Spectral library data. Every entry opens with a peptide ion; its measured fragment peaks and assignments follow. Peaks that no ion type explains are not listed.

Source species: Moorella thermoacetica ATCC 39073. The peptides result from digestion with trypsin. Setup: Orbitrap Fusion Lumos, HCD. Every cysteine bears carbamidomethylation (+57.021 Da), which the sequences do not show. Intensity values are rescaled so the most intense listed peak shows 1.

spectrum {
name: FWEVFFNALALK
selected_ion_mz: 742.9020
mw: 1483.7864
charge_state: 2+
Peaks
(120.081,0.799)(imm(F)) (129.103,0.082)(y1-H2O) (130.087,0.064)(y1-NH3)
(147.113,0.129)(y1) (159.092,0.232)(imm(W)) (185.130,0.068)(internal AL)
(201.124,0.097)(internal EV-CO) (229.118,0.088)(internal EV) (260.197,0.097)(y2)
(299.173,0.078)(internal NAL) (306.160,1.000)(a2) (316.129,0.200)(internal WE)
(331.234,0.238)(y3) (333.157,0.112)(internal FNA) (334.156,0.996)(b2)
(376.187,0.061)(internal EVF) (409.188,0.101)(internal FFN) (415.199,0.088)(internal WEV)
(444.319,0.215)(y4) (446.242,0.059)(internal FNAL) (463.198,0.481)(b3)
(480.224,0.150)(internal FFNA) (515.356,0.122)(y5) (534.269,0.067)(a4)
(562.267,0.090)(b4) (629.405,0.227)(y6) (776.473,0.400)(y7)
(923.537,0.789)(y8) (1022.605,0.539)(y9) (1133.632,0.098)(y10-H2O)
(1151.649,0.858)(y10)
}
ID confidence: 0.99

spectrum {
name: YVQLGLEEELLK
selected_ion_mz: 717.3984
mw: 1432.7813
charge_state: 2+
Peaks
(129.102,0.220)(y1-H2O) (130.087,0.105)(y1-NH3) (136.076,1.000)(imm(Y))
(143.118,0.135)(internal LG-CO) (147.113,0.282)(y1) (171.114,0.081)(internal LG)
(214.157,0.135)(internal QL-CO) (215.140,0.101)(internal LE-CO) (225.124,0.078)(internal LE-H2O)
(228.136,0.165)(internal VQ) (235.144,0.914)(a2) (242.152,0.140)(internal QL)
(243.135,0.093)(internal LE) (259.093,0.072)(internal EE) (260.197,0.190)(y2)
(263.139,0.350)(b2) (300.158,0.154)(internal GLE) (373.285,0.131)(y3)
(388.139,0.091)(internal EEE) (391.197,0.454)(b3) (501.221,0.076)(internal LEEE)
(502.328,0.101)(y4) (577.327,0.298)(y10-H2O^2) (631.374,0.166)(y5)
(760.412,0.291)(y6) (873.505,0.139)(y7) (930.514,0.903)(y8)
(1043.596,0.560)(y9) (1154.638,0.274)(y10-NH3) (1171.667,0.239)(y10)
}
ID confidence: 0.99

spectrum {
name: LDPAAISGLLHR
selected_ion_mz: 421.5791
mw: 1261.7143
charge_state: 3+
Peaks
(110.072,0.424)(imm(H)) (141.103,0.304)(internal PA-CO) (156.592,0.069)(y2^2)
(169.098,0.357)(internal PA) (175.119,0.363)(y1) (201.124,0.357)(a2)
(213.086,0.064)(internal DP) (229.119,0.238)(b2) (240.135,0.516)(internal PAA)
(284.126,0.128)(internal DPA) (295.148,0.062)(y2-NH3) (312.178,0.357)(y2)
(341.705,0.131)(y6^2) (345.542,0.212)(y10^3) (353.218,0.082)(internal PAAI)
(355.162,0.087)(internal DPAA) (398.246,0.092)(y7^2) (425.262,0.400)(y3)
(433.763,0.076)(y8^2) (468.246,0.061)(b5) (469.281,0.085)(y9^2)
(497.269,0.130)(internal PAAISG) (595.369,0.371)(y5) (665.381,0.078)(y6-NH3)
(682.400,1.000)(y6) (795.483,0.380)(y7) (866.519,0.438)(y8)
(937.562,0.263)(y9)
}
ID confidence: 0.99

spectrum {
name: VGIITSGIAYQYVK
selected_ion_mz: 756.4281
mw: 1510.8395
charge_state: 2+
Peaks
(129.103,0.132)(a2) (130.086,0.095)(y1-NH3) (136.076,0.995)(imm(Y))
(143.118,0.098)(internal GI-CO) (147.113,0.177)(y1) (157.097,0.089)(b2)
(171.114,0.074)(internal GI) (187.144,0.080)(internal IT-CO) (197.129,0.093)(internal IT-H2O)
(215.139,0.124)(internal IT) (242.151,0.149)(internal GIA) (246.181,0.083)(y2)
(258.145,0.097)(internal SGI) (270.182,0.633)(b3) (292.129,0.182)(internal YQ)
(363.166,0.131)(internal AYQ) (409.245,0.266)(y3) (455.195,0.082)(internal YQY)
(520.277,0.109)(y4-NH3) (537.304,0.199)(y4) (700.368,0.317)(y5)
(771.406,0.370)(y6) (941.510,0.359)(y8) (1028.544,0.609)(y9)
(1129.591,1.000)(y10) (1242.675,0.306)(y11)
}
ID confidence: 0.99